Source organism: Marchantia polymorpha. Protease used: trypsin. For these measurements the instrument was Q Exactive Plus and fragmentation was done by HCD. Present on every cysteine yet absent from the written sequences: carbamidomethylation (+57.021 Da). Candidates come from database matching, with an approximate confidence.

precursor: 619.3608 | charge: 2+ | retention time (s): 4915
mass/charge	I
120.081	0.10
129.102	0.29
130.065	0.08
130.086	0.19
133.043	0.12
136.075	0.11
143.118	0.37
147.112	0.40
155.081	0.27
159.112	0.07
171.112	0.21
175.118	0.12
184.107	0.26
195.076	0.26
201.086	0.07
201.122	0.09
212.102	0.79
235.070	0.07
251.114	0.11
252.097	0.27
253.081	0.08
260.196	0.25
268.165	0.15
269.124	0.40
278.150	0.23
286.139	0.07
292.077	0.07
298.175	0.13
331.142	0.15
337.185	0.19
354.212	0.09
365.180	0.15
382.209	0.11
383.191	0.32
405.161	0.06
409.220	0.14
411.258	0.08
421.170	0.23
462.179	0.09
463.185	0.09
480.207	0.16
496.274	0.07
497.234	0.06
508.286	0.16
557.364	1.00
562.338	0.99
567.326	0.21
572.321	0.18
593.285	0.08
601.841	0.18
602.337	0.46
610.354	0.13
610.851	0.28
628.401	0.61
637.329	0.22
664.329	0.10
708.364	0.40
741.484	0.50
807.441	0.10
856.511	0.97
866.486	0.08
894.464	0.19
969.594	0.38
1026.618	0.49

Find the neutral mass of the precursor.
1236.707 Da, from (m/z − 1.00728) × 2.

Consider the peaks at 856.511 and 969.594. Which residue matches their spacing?
The distance between the peaks is 113.083, which fits the residue mass of leucine or isoleucine (L/I), 113.084.

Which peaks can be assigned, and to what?
y1 147.112 | y2 260.196 | y5 557.364 | y6 628.401 | y7 741.484 | y8 856.511 | y9 969.594 | y10 1026.618 | y11++ 562.338 | b2 212.102 | b3 269.124 | b4 382.209 | b5 497.234 | y1-H2O 129.102 | y1-NH3 130.086 | b2-NH3 195.076 | b3-H2O 251.114 | b3-NH3 252.097 | b4-NH3 365.180 | b5-NH3 480.207 | b7-NH3 664.329 | a2 184.107 | a4 354.212 | prec-H2O++ 610.354 | prec-NH3++ 610.851 | int GL-CO 143.118 | int PG 155.081 | int GL 171.112 | int SL 201.122 | int PGL 268.165 | int GLD 286.139 | int PSL 298.175 | int PGLD 383.191 | int PSLL 411.258 | int PGLDL 496.274

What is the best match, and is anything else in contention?
NPGLDLAPSLLK
How sure: high

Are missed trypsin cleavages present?
No missed sites.

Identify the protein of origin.
GST C-terminal domain-containing protein (AXG93_1748s1060, A0A176VKD6), residues 248 to 259.